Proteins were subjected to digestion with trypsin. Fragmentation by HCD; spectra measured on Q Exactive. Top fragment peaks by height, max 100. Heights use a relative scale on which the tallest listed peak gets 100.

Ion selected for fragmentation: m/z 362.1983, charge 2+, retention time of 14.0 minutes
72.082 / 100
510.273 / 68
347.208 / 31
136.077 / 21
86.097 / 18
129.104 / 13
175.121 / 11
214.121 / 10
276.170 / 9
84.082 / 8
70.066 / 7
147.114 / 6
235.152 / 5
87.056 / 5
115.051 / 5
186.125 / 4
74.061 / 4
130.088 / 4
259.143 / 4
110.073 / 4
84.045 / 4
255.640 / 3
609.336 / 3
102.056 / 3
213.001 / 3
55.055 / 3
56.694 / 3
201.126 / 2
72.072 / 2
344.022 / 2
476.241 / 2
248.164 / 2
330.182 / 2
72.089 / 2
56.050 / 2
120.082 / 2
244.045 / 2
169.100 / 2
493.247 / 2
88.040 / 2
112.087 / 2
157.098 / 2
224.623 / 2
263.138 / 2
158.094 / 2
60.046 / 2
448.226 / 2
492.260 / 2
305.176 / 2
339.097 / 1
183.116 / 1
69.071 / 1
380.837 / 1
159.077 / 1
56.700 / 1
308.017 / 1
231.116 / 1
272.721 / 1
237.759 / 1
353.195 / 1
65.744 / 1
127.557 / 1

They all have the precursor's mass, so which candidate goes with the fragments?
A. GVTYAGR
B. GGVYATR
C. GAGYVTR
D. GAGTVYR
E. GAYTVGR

B

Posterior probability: 98%
Fragment assignments:
- V immonium, 72.08
- T immonium, 74.06
- a2, 87.06
- R-NH3 immonium, 112.09
- b2, 115.05
- int(GV-CO), 129.10
- Y immonium, 136.08
- int(GV), 157.10
- y1-NH3, 158.09
- y1, 175.12
- a3, 186.13
- b3, 214.12
- y4++, 255.64
- y2-NH3, 259.14
- y2, 276.17
- y5++, 305.18
- y3-NH3, 330.18
- y3, 347.21
- parent-H2O++, 353.20
- b5, 448.23
- y4-H2O, 492.26
- y4-NH3, 493.25
- y4, 510.27